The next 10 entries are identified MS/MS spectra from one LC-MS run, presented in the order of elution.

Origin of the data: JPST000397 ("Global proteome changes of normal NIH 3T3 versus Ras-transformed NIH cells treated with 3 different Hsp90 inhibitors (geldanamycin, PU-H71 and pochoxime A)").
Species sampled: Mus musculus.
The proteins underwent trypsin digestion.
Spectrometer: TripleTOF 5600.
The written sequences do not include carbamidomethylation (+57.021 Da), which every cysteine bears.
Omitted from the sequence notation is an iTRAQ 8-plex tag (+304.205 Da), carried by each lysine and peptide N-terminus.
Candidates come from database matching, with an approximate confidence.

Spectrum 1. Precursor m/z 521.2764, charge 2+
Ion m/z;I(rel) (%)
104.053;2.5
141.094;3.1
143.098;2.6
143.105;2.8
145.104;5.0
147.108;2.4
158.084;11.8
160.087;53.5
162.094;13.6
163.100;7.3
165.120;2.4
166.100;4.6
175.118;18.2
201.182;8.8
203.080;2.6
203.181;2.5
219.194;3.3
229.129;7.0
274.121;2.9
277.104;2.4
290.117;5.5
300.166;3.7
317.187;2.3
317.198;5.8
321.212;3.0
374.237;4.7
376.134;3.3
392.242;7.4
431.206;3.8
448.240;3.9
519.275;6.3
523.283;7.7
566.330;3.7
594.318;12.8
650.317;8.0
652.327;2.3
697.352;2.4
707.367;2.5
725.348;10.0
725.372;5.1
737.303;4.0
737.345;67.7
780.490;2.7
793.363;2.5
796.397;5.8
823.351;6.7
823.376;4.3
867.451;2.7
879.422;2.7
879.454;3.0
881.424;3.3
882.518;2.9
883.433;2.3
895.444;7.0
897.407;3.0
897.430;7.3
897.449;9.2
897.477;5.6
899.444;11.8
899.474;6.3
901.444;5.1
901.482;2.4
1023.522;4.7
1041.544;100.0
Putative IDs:
1) SMAMAAR (0.99)
Mods: only the fixed ones; Protein's organism: Mus musculus; Order not shown by the fragments: none
Assignments: 104.05 [imm. M]; 175.12 [y1]; 229.13 [y2-NH3]; 300.17 [y3-NH3]; 317.20 [y3]; 392.24 [b1]; 431.21 [y4-NH3]; 448.24 [y4]; 519.28 [y5]; 523.28 [b2]; 566.33 [a3]; 594.32 [b3]; 650.32 [y6]; 707.37 [b4-H2O]; 725.37 [b4]; 796.40 [b5]; 867.45 [b6]

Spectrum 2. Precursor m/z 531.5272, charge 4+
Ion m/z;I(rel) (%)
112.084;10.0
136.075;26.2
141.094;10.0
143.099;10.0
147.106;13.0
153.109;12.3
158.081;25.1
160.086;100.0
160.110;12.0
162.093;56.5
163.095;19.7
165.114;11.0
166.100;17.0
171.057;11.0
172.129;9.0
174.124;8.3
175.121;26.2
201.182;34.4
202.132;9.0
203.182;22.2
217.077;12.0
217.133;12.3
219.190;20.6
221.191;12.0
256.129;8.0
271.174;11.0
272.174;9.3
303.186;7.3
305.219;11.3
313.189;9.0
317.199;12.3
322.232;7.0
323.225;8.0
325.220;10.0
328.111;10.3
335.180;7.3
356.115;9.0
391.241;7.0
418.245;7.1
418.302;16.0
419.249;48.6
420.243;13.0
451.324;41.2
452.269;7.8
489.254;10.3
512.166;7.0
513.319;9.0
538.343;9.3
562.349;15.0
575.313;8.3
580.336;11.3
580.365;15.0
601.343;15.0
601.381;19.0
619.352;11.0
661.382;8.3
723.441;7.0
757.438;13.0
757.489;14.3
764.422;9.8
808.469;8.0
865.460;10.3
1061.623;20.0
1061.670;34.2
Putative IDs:
1) NLSYTSSEEDLEK (0.90)
Mods: only the fixed ones; Protein's organism: Mus musculus; Order not shown by the fragments: L2-E9, D10-L11
Assignments: 136.08 [imm. Y]; 419.25 [b1]; 451.32 [y1]; 562.35 [y2-H2O]; 580.37 [y2]; 764.42 [b4-H2O]; 808.47 [y4]; 865.46 [b5-H2O]

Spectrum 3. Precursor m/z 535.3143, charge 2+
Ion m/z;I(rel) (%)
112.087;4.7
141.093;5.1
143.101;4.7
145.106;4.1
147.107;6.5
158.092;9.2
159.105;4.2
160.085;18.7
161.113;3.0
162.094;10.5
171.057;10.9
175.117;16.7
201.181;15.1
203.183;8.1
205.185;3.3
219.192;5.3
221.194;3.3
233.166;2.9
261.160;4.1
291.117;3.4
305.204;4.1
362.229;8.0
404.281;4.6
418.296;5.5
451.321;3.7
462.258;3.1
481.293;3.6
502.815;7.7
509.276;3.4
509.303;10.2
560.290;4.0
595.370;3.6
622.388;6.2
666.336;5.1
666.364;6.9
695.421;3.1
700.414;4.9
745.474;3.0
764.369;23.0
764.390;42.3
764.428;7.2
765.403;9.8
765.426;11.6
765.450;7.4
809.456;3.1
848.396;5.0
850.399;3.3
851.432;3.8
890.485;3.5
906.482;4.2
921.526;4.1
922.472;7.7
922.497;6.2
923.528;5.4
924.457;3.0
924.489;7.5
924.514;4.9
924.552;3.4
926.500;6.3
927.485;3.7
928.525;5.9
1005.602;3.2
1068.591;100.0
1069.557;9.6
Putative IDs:
1) VGFSLSR (0.90)
Mods: only the fixed ones; Protein's organism: Mus musculus; Order not shown by the fragments: G2-F3, S4-S6
Assignments: 112.09 [imm. R-NH3]; 158.09 [y1-NH3]; 175.12 [y1]; 404.28 [b1]; 462.26 [y4]; 666.36 [y6]

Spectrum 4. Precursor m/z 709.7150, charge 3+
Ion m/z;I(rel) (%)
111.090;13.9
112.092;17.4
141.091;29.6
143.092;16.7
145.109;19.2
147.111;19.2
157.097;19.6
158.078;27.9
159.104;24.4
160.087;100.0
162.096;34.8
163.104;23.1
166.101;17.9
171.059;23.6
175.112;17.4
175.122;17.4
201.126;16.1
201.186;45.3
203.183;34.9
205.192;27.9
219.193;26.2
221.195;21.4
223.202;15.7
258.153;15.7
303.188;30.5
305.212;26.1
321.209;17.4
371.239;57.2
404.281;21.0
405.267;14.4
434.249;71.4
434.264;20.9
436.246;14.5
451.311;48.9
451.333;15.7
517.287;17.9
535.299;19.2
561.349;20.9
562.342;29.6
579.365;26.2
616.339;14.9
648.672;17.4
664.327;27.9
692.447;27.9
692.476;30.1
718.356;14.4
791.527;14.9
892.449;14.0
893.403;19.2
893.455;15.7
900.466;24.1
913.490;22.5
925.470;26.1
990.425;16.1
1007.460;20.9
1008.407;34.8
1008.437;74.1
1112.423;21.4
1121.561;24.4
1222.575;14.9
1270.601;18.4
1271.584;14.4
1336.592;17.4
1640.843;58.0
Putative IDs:
1) ETENDDLTNVIQK (0.99)
Mods: only the fixed ones; Protein's organism: Mus musculus; Order not shown by the fragments: N4-D5, L7-T8
Assignments: 434.25 [b1]; 451.31 [y1]; 517.29 [b2-H2O]; 535.30 [b2]; 562.34 [y2-NH3]; 579.37 [y2]; 664.33 [b3]; 692.45 [y3]; 791.53 [y4]; 893.40 [b5]; 990.43 [b6-H2O]; 1008.44 [b6]; 1222.58 [b8]; 1336.59 [b9]

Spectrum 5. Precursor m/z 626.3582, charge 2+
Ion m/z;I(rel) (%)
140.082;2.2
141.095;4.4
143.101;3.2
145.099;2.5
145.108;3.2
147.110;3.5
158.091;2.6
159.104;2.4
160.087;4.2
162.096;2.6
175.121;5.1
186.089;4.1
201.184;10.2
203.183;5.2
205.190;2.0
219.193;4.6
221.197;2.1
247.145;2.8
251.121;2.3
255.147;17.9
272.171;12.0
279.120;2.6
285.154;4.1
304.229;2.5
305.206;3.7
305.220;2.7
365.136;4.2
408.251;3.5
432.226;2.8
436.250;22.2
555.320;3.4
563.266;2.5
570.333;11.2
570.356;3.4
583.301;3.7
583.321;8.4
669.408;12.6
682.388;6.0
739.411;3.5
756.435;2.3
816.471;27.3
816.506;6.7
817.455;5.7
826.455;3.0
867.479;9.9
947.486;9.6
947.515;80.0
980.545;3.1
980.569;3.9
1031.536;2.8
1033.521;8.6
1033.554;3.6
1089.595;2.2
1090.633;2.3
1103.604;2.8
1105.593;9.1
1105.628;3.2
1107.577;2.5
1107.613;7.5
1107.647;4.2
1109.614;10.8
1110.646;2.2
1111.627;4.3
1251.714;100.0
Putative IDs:
1) MFVGQIPR (0.99)
Mods: only the fixed ones; Protein's organism: Mus musculus; Order not shown by the fragments: none
Assignments: 158.09 [y1-NH3]; 175.12 [y1]; 255.15 [y2-NH3]; 272.17 [y2]; 285.15 [internal VGQ]; 408.25 [a1]; 432.23 [internal FVGQ]; 436.25 [b1]; 555.32 [a2]; 570.33 [y5]; 583.32 [b2]; 669.41 [y6]; 682.39 [b3]; 739.41 [b4]; 816.47 [y7]; 867.48 [b5]; 980.55 [b6]; 1251.71 [precursor]

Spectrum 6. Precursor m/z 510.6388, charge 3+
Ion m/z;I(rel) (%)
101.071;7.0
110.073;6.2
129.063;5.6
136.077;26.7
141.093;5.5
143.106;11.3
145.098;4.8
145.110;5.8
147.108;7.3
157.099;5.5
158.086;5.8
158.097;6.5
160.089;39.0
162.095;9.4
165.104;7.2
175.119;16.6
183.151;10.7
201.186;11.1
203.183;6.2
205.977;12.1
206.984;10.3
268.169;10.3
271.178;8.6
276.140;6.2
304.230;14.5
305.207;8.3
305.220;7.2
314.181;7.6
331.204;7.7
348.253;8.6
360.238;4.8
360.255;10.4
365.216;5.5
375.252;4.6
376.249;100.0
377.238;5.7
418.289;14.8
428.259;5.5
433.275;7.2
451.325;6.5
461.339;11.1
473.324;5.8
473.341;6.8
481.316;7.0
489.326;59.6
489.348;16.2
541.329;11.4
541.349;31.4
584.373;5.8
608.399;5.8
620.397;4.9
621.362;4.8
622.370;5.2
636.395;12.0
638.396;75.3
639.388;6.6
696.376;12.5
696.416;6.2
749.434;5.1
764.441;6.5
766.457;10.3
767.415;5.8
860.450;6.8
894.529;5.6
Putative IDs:
1) AIFQQPPLGVR (0.99)
Mods: only the fixed ones; Order not shown by the fragments: P7-L8, G9-V10
Assignments: 101.07 [imm. Q]; 175.12 [y1]; 271.18 [y5 2+]; 314.18 [y3-NH3]; 331.20 [y3]; 348.25 [a1]; 365.22 [internal PPLG]; 376.25 [b1]; 461.34 [a2]; 489.33 [b2]; 541.35 [y5]; 608.40 [a3]; 621.36 [y6-NH3]; 636.40 [b3]; 638.40 [y6]; 749.43 [y7-NH3]; 766.46 [y7]; 894.53 [y8]

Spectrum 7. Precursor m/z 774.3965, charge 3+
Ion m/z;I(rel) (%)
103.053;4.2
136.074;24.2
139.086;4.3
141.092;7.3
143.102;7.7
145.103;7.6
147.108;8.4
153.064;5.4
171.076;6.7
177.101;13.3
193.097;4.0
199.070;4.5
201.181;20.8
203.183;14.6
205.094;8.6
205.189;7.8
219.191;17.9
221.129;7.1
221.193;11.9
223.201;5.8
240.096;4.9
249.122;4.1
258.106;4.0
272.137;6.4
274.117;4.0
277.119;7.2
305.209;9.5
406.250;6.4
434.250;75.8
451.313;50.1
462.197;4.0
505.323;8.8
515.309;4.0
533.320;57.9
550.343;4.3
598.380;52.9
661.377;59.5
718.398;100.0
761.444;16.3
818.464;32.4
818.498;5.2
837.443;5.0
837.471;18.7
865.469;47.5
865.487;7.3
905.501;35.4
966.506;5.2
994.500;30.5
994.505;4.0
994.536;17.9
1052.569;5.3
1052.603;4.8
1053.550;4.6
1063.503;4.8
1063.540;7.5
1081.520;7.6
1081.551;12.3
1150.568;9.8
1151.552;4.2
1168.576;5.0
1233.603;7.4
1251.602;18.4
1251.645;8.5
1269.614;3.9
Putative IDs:
1) EVQGFESSTFSGYFK (0.99)
Mods: only the fixed ones; Protein's organism: Mus musculus; Order not shown by the fragments: none
Assignments: 136.07 [imm. Y]; 177.10 [internal GF-CO]; 205.09 [internal GF]; 249.12 [internal TF]; 277.12 [internal FE]; 305.21 [tag ion]; 406.25 [a1]; 434.25 [b1]; 451.31 [y1]; 462.20 [internal QGFE]; 505.32 [a2]; 515.31 [b2-H2O]; 533.32 [b2]; 598.38 [y2]; 661.38 [b3]; 718.40 [b4]; 761.44 [y3]; 818.46 [y4]; 837.47 [a5]; 865.47 [b5]; 905.50 [y5]; 966.51 [a6]; 994.51 [b6]; 1052.57 [y6]; 1053.55 [a7]; 1063.54 [b7-H2O]; 1081.55 [b7]; 1150.57 [b8-H2O]; 1151.55 [b8-NH3]; 1168.58 [b8]; 1251.60 [b9-H2O]; 1269.61 [b9]

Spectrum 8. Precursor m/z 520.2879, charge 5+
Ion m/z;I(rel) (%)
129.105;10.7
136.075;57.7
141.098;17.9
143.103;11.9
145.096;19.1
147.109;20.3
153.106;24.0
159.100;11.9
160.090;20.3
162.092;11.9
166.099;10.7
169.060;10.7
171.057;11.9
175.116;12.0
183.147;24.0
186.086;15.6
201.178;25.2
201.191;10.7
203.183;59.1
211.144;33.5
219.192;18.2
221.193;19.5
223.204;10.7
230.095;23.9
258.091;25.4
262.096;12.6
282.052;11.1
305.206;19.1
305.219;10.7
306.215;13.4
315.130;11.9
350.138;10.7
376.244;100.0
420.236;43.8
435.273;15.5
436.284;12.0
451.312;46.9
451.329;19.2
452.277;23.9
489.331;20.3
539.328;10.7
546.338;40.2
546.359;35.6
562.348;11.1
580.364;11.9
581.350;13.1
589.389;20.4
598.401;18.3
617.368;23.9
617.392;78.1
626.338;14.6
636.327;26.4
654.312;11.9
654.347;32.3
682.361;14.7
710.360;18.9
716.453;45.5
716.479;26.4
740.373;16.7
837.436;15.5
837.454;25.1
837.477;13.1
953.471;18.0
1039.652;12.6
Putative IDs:
1) AIGAVPLIQGEYMIPCEK (0.90)
Mods: only the fixed ones; Order not shown by the fragments: P6-I14
Assignments: 136.08 [imm. Y]; 315.13 [internal QGE]; 376.24 [b1]; 451.31 [y1]; 489.33 [b2]; 546.36 [b3]; 562.35 [y2-H2O]; 580.36 [y2]; 589.39 [a4]; 617.39 [b4]; 716.45 [b5]; 740.37 [y3]; 837.44 [y4]

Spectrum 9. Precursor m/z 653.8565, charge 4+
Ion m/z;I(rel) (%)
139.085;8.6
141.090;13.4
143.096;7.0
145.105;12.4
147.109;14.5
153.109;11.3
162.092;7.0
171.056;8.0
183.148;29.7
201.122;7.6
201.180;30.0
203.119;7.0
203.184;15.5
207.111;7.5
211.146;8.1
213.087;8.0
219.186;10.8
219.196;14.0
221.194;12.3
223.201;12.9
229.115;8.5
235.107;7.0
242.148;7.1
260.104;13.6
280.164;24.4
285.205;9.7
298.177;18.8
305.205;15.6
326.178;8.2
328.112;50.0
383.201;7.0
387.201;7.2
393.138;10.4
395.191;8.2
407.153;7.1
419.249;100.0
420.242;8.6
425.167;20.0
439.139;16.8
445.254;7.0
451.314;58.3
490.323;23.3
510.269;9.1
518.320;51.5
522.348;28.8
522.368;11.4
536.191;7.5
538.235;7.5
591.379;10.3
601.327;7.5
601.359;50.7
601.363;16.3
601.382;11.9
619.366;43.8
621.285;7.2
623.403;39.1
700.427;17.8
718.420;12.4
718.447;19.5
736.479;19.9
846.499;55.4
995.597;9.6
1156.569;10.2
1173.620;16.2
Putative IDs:
1) NVTVQPDDPISFMQLTAK (0.99)
Mods: only the fixed ones; Protein's organism: Mus musculus; Order not shown by the fragments: P6-D8, P9-F12, M13-Q14
Assignments: 201.12 [internal VT]; 207.11 [internal SF-CO]; 213.09 [internal PD]; 235.11 [internal SF]; 242.15 [internal QL]; 260.10 [internal MQ]; 328.11 [internal PDD]; 419.25 [b1]; 425.17 [internal PDDP]; 451.31 [y1]; 490.32 [a2]; 518.32 [b2]; 522.35 [y2]; 591.38 [a3]; 601.36 [b3-H2O]; 619.37 [b3]; 623.40 [y3]; 700.43 [b4-H2O]; 718.45 [b4]; 736.48 [y4]; 846.50 [b5]; 995.60 [y6]; 1156.57 [b8-NH3]; 1173.62 [b8]

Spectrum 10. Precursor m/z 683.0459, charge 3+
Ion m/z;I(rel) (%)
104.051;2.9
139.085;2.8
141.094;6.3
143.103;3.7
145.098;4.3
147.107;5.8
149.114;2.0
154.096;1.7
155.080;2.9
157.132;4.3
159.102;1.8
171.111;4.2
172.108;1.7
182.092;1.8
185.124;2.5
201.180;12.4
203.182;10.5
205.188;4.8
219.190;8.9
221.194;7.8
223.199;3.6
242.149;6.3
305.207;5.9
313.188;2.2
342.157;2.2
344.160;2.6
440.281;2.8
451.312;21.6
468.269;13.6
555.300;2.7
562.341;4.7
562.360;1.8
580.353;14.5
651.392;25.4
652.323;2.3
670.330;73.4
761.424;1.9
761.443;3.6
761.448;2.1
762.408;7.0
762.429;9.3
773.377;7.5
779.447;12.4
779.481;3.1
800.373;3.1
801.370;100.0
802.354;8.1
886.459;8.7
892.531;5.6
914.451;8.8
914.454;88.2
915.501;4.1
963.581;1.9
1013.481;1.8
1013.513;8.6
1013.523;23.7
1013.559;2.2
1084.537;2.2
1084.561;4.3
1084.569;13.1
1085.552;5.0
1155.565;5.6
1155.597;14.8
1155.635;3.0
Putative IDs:
1) YSDMIVAAIQAEK (0.99)
Mods: only the fixed ones; Order not shown by the fragments: none
Assignments: 104.05 [imm. M]; 171.11 [internal VA]; 242.15 [internal IQ]; 440.28 [a1]; 451.31 [y1]; 468.27 [b1]; 555.30 [b2]; 562.34 [y2-H2O]; 580.35 [y2]; 651.39 [y3]; 652.32 [b3-H2O]; 670.33 [b3]; 761.44 [y4-H2O]; 762.43 [y4-NH3]; 773.38 [a4]; 779.45 [y4]; 801.37 [b4]; 886.46 [a5]; 892.53 [y5]; 914.45 [b5]; 963.58 [y6]; 1013.52 [b6]; 1084.56 [b7]; 1155.60 [b8]